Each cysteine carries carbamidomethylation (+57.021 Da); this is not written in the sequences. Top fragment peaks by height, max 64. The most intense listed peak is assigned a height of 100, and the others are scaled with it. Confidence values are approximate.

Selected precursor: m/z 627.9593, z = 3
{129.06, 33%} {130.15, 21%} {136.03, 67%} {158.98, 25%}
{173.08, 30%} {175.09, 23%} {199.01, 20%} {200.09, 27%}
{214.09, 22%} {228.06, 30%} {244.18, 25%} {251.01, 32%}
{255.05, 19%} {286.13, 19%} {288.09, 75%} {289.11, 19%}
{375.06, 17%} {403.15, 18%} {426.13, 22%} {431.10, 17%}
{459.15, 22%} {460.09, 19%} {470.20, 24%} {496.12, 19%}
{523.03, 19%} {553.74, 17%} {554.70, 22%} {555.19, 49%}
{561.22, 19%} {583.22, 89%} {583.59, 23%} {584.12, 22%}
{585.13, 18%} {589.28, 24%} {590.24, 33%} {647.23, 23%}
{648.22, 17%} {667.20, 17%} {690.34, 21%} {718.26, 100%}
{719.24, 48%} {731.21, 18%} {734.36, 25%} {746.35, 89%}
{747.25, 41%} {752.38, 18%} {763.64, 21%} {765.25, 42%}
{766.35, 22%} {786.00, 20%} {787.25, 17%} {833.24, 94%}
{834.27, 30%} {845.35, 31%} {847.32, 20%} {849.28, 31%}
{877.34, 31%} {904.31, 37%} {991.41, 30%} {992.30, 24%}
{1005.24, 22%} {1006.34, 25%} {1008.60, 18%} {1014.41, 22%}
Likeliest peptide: DRTPIYMTADAEDDLR
Conf.: confident
Calculated monoisotopic mass: 1880.8574 Da
Precursor error: -0.7 ppm
Bonds covered: 11 of 15
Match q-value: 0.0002
Measured neutral mass: 1880.856 Da
Residues whose order the peaks leave open: D1-P4, E12-D13
Identified fragments:
{129.06, 33%}(?) {130.15, 21%}(?) {136.03, 67%}(imm(Y)) {158.98, 25%}(?)
{173.08, 30%}(?) {175.09, 23%}(y1) {199.01, 20%}(?) {200.09, 27%}(?)
{214.09, 22%}(?) {228.06, 30%}(?) {244.18, 25%}(?) {251.01, 32%}(?)
{255.05, 19%}(b2-NH3) {286.13, 19%}(?) {288.09, 75%}(y2) {289.11, 19%}(?)
{375.06, 17%}(?) {403.15, 18%}(y3) {426.13, 22%}(?) {431.10, 17%}(?)
{459.15, 22%}(?) {460.09, 19%}(?) {470.20, 24%}(b4) {496.12, 19%}(?)
{523.03, 19%}(?) {553.74, 17%}(?) {554.70, 22%}(?) {555.19, 49%}(?)
{561.22, 19%}(?) {583.22, 89%}(b5) {583.59, 23%}(?) {584.12, 22%}(?)
{585.13, 18%}(?) {589.28, 24%}(?) {590.24, 33%}(?) {647.23, 23%}(y5)
{648.22, 17%}(?) {667.20, 17%}(?) {690.34, 21%}(?) {718.26, 100%}(y6)
{719.24, 48%}(y6 iso1) {731.21, 18%}(b13-H2O++) {734.36, 25%}(?) {746.35, 89%}(b6)
{747.25, 41%}(b6 iso1) {752.38, 18%}(?) {763.64, 21%}(?) {765.25, 42%}(?)
{766.35, 22%}(?) {786.00, 20%}(?) {787.25, 17%}(?) {833.24, 94%}(y7)
{834.27, 30%}(y7 iso1) {845.35, 31%}(b15-H2O++) {847.32, 20%}(?) {849.28, 31%}(?)
{877.34, 31%}(b7) {904.31, 37%}(y8) {991.41, 30%}(?) {992.30, 24%}(?)
{1005.24, 22%}(y9) {1006.34, 25%}(?) {1008.60, 18%}(?) {1014.41, 22%}(?)

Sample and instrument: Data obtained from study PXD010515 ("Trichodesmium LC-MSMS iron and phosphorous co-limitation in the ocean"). The specimen is from Trichodesmium erythraeum IMS101. Sample conditions: strain: IMS101. Proteolysis was carried out with trypsin. Spectrometer: Orbitrap Fusion. Fragment masses are of low resolution, good to about 0.5 m/z.